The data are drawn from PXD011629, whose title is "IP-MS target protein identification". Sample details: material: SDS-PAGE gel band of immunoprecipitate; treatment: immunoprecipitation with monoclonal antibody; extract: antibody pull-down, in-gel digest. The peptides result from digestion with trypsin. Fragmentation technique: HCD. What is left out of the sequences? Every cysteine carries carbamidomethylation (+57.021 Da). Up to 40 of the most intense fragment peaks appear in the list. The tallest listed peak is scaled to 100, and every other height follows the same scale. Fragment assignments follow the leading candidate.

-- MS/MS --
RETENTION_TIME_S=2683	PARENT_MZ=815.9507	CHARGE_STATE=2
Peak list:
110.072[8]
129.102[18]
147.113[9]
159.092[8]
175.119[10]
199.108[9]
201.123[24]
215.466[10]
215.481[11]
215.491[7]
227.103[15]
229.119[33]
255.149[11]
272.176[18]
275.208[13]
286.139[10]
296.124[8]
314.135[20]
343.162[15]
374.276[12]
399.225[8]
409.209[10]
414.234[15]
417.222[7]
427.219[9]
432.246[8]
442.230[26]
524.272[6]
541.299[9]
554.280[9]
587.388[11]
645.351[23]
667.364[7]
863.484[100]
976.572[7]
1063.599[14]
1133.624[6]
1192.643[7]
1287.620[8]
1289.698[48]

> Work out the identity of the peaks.
175.12 y1 +R; 417.22 y3 +NQ; 554.28 y4 +H; 667.36 y5 +L; 863.48 y7 +PV; 432.25 y7^2; 976.57 y8 +L; 1063.60 y9 +S; 1192.64 y10 +E; 1289.70 y11 +P; 645.35 y11^2; 229.12 b2 +EV; 201.12 a2; 199.11 int(PE-28); 227.10 int(PE); 296.12 int(PES-18); 314.14 int(PES); 427.22 int(LPES); 524.27 int(PESLP); 110.07 immonium H

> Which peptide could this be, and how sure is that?
EVLPESLPVLHNQR (almost certain, 99%)

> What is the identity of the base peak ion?
m/z: 863.484 | Ion: y7 | Description: the last 7 residues (PVLHNQR), charge 1+

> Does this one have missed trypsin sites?
Zero.

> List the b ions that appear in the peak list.
b2.